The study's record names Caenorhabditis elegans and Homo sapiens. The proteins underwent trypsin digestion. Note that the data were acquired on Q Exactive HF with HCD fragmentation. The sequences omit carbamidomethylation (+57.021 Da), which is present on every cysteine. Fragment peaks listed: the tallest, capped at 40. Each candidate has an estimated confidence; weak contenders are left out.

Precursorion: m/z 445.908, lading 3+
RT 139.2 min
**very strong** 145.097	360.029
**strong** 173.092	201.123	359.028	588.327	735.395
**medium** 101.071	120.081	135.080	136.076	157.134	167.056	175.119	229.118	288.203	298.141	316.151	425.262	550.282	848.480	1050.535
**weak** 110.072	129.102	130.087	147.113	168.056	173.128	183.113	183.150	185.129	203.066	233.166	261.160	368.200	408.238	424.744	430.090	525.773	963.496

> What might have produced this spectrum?
TALSDIFYHLR - almost certain

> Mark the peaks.
110.072 (immonium H), 120.081 (immonium F), 136.076 (immonium Y), 145.097 (a2), 157.134 (AL-CO internal), 173.092 (b2), 173.128 (LS-CO internal), 175.119 (y1), 183.113 (LS-H2O internal), 185.129 (AL internal), 201.123 (LS internal), 203.066 (SD internal), 229.118 (DI internal), 233.166 (IF-CO internal), 261.160 (IF internal), 288.203 (y2), 298.141 (LSD-H2O internal), 316.151 (LSD internal), 368.200 (y5^2), 408.238 (y3-NH3), 424.744 (y6^2), 425.262 (y3), 525.773 (y8^2), 588.327 (y4), 735.395 (y5), 848.480 (y6), 1050.535 (y8)

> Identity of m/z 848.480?
m/z 848.480 is y6: the last 6 residues (IFYHLR), charge 1+.

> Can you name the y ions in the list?
y1, y2, y3, y4, y5, y6 and y8.